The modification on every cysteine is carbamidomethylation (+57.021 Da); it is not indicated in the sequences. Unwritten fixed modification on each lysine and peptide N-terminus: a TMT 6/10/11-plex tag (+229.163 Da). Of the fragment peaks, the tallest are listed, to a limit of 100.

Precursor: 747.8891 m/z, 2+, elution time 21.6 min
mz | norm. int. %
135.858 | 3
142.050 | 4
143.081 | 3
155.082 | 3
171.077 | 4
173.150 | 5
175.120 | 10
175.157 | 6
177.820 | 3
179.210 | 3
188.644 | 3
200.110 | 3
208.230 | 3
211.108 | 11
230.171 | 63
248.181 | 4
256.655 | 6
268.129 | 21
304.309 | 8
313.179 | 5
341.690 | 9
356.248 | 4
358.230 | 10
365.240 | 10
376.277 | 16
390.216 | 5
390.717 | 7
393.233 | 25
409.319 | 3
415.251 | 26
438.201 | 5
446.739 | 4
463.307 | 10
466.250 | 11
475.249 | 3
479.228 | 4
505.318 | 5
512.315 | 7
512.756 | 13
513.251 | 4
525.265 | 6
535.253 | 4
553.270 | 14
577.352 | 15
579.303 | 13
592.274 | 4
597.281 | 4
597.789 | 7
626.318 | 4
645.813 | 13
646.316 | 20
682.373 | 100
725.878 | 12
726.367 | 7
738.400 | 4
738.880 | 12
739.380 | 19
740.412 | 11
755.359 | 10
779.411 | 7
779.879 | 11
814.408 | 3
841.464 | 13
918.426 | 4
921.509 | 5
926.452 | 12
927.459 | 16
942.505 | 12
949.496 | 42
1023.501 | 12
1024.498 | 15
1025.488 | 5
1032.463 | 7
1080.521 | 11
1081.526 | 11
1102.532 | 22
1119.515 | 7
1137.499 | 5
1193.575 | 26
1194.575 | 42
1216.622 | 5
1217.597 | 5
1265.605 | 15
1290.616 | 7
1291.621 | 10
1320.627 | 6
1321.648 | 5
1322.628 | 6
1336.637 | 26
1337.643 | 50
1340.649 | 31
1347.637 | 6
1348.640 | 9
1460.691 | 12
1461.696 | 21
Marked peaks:
376.277	y1
463.307	y2
577.352	y3
740.412	y4
841.464	y5
942.505	y6
1102.532	y7
393.233	b1
553.270	b2
755.359	b4
918.426	b5
1032.463	b6
1119.515	b7
535.253	b2-H2O
365.240	a1
525.265	a2
626.318	a3
738.880	parent-H2O²⁺
739.380	parent-NH3²⁺
230.171	whole tag
Peptide candidates: {"YCTTYNSK": "very strong"}
Modifications: only the fixed ones
Elemental formula: C60[13C]8H105N13[15N]2O20S
Calculated monoisotopic mass: 1493.7590 Da
Precursor error: +3.1 ppm
Backbone bonds with an ion: 7 of 7
Species: Rattus norvegicus
Observed mass: 1493.764 Da
Stretches of unproven order: none

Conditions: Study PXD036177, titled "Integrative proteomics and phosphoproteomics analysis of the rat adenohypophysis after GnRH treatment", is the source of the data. Taxonomy: Rattus norvegicus. Recorded for this sample: material: adenohypophysis; multiplexed conditions: negative control and GnRH (gonadorelin) treated. Protease: trypsin. Fragmentation: HCD; instrument: Q Exactive HF.